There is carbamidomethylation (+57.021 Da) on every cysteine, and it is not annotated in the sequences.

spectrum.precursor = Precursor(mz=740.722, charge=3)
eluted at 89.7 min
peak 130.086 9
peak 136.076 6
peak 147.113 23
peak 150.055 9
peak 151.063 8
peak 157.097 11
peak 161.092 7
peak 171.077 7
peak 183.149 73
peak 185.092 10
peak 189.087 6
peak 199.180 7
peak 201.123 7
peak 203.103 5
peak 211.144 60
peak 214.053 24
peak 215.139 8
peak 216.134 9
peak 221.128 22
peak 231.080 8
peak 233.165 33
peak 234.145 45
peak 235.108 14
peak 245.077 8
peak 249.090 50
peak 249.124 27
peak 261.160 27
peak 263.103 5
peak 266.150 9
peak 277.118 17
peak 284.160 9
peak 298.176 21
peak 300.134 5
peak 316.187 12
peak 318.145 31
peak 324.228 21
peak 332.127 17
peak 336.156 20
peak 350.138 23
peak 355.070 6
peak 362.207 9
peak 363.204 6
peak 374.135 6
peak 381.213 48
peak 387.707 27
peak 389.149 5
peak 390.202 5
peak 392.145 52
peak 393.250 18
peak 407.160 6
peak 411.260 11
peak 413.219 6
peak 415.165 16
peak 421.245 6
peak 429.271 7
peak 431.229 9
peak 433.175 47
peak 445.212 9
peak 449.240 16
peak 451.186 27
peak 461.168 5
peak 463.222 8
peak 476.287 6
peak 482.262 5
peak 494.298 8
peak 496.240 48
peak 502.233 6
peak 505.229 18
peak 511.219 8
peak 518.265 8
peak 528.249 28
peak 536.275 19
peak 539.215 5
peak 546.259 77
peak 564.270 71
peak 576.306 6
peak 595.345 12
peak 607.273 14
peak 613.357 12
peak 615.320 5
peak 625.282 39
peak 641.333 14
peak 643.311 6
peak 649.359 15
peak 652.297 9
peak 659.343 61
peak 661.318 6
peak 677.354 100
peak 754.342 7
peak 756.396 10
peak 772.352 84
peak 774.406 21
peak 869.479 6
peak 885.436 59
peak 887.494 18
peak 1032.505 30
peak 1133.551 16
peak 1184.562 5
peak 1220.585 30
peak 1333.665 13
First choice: TM[+15.9949]TTLIPILSTFLFEDFSK
Conf.: confident
Theoretical neutral mass: 2219.1436 Da; Share of listed intensity explained: 83%; Backbone bonds with an ion: 17 of 18; Protein match: Sigma intracellular receptor 2 (TMEM97, Q5BJF2); Taxon: Homo sapiens; Measured neutral mass: 2219.144 Da
Fragment matches: 130.086 y1-NH3; 147.113 y1; 161.092 internal-ST-CO; 171.077 internal-ST-H2O; 183.149 internal-IP-CO; 185.092 b2-CH4SO; 189.087 internal-ST; 201.123 internal-LS; 203.103 internal-TT; 211.144 internal-IP; 215.139 internal-TL; 216.134 y2-H2O; 221.128 internal-TF-CO; 231.080 b2-H2O; 233.165 internal-FL-CO; 234.145 y2; 235.108 internal-FS; 245.077 internal-ED; 249.090 b2; 249.124 internal-TF; 261.160 internal-FL; 263.103 internal-DF; 277.118 internal-FE; 298.176 internal-TTL-H2O; 316.187 internal-TTL; 318.145 internal-STF-H2O; 324.228 internal-LIP; 332.127 b3-H2O; 336.156 internal-STF; 350.138 b3; 362.207 internal-TFL; 363.204 y3-H2O; 374.135 internal-FED-H2O; 381.213 y3; 390.202 internal-LFE; 392.145 internal-FED; 411.260 internal-PILS; 429.271 internal-TTLI; 433.175 b4-H2O; 449.240 internal-LSTF; 451.186 b4; 463.222 internal-M[+15.9949]TTL; 496.240 y4; 505.229 internal-LFED; 536.275 a5; 539.215 internal-FEDF; 546.259 b5-H2O; 564.270 b5; 607.273 y5-H2O; 613.357 b6-CH4SO; 625.282 y5; 649.359 a6; 659.343 b6-H2O; 677.354 b6; 754.342 y6-H2O; 756.396 b7-H2O; 772.352 y6; 774.406 b7; 869.479 b8-H2O; 885.436 y7; 887.494 b8; 1032.505 y8; 1133.551 y9; 1220.585 y10; 1333.665 y11

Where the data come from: Biological source: Homo sapiens. Sample conditions: clinical group: histologically normal; time: fetal; material: ovary; extract: SDS-PAGE gel protein fractionation; method: gel fractionation, LTQ Orbitrap Velos; fraction: 22. Fragmentation = HCD.